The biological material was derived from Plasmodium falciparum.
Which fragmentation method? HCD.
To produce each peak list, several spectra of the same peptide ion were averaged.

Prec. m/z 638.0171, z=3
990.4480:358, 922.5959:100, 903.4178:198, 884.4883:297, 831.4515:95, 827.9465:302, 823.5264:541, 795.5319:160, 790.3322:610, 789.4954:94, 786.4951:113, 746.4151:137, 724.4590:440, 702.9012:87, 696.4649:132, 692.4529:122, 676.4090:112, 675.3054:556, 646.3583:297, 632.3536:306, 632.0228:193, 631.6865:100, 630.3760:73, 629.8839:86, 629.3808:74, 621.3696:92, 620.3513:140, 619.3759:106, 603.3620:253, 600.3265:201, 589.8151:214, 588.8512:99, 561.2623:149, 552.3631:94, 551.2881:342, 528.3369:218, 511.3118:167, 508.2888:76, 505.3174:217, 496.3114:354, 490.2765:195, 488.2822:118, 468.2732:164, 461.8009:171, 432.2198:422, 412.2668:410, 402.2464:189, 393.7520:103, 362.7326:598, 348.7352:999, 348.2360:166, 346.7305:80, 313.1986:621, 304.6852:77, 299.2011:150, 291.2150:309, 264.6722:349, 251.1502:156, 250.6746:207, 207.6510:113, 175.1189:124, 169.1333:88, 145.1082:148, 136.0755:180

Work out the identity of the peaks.
m/z 175.12: y1 +R
m/z 432.22: y4 +GAE
m/z 561.26: y5 +E
m/z 675.31: y6 +N
m/z 790.33: y7 +D
m/z 903.42: y8 +I
m/z 990.45: y9 +S
m/z 207.65: b2++ +[+144.1021]-LR
m/z 528.34: b3 +N
m/z 264.67: b3++
m/z 313.20: b4++ +P
m/z 724.46: b5 +V
m/z 362.73: b5++
m/z 823.53: b6 +V
m/z 412.27: b6++
m/z 922.60: b7 +V
m/z 461.80: b7++
m/z 505.32: b8++ +S
m/z 619.38: b10++ +ID
m/z 511.31: b3-NH3
m/z 304.69: b4-NH3++
m/z 496.31: b8-H2O++
m/z 696.46: a5
m/z 795.53: a6
m/z 145.11: cleaved tag

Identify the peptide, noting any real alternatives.
[+144.1021]-LRNPVVVSIDNEGAER
ID confidence: 99%

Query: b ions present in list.
b2, b3, b4, b5, b6, b7, b8 and b10.